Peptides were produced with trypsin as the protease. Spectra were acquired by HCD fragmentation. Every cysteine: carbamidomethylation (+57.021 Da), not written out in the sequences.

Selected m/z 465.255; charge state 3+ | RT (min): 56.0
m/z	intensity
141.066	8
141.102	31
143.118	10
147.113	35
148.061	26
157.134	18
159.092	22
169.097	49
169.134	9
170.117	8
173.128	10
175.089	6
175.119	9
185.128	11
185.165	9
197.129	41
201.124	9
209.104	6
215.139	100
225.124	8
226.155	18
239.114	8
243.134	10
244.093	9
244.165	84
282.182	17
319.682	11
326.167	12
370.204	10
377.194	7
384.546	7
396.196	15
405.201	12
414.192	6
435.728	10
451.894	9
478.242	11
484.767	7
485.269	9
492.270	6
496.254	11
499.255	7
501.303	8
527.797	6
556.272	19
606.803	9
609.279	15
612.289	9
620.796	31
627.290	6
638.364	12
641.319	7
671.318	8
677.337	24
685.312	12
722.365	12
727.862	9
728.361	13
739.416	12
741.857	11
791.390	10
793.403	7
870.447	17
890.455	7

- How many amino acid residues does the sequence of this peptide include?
  13 amino acid residues.

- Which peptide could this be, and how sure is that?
  ELPAIMTHASVPK
ID confidence: near certain

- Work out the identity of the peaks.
  215.139 [a2], 244.165 [y2], 147.113 [y1], 226.155 [y2-H2O], 282.182 [int LPA], 870.447 [y8], 638.364 [y6], 739.416 [y7], 319.682 [y6²⁺], 243.134 [b2], 435.728 [y8²⁺], 370.204 [y7²⁺], 501.303 [y5], 225.124 [b2-H2O], 384.546 [y11³⁺], 492.270 [y9²⁺], 527.797 [y10²⁺]